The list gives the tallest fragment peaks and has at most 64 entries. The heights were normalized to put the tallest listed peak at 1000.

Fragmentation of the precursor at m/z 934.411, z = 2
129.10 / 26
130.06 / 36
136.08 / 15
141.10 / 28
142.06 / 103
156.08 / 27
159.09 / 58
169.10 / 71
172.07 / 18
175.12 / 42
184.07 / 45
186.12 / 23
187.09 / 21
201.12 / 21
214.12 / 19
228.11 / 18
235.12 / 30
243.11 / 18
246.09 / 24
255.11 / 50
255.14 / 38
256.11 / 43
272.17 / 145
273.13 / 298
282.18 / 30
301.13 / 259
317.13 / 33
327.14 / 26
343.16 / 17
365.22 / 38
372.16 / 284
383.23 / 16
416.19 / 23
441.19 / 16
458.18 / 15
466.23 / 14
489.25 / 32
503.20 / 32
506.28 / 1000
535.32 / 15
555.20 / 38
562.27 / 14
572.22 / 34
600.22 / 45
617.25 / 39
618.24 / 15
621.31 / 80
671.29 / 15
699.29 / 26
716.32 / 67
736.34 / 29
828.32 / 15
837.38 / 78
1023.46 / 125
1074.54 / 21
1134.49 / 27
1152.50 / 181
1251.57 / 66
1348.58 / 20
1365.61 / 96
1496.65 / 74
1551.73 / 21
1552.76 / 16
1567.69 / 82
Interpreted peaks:
y1	175.12
y2	272.17
y4	506.28
y5	621.31
y6	736.34
y7	837.38
y8	1023.46
y9	1152.50
y10	1251.57
y11	1365.61
y12	1496.65
y13	1567.69
b2	301.13
b3	372.16
b4	503.20
b5	617.25
b6	716.32
y2-17	255.14
y4-17	489.25
y9-18	1134.49
y11-17	1348.58
b5-17	600.22
b6-17	699.29
b7-17	828.32
a2	273.13
int(NV-28)	186.12
int(NV)	214.12
int(PH)	235.12
int(MN)	246.09
int(AMN)	317.13
int(NVE)	343.16
int(AMNV)	416.19
imm. W	159.09
Top candidate: (cam)-GWAMNVEWTDDPHPR (65%)
Precursor neutral mass: 1866.807 Da

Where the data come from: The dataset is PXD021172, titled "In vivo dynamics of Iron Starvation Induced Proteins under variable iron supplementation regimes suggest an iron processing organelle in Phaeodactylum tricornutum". Organism of origin: Phaeodactylum tricornutum. Sample details: material: cells. The peptides result from digestion with trypsin. Run on Q Exactive Plus.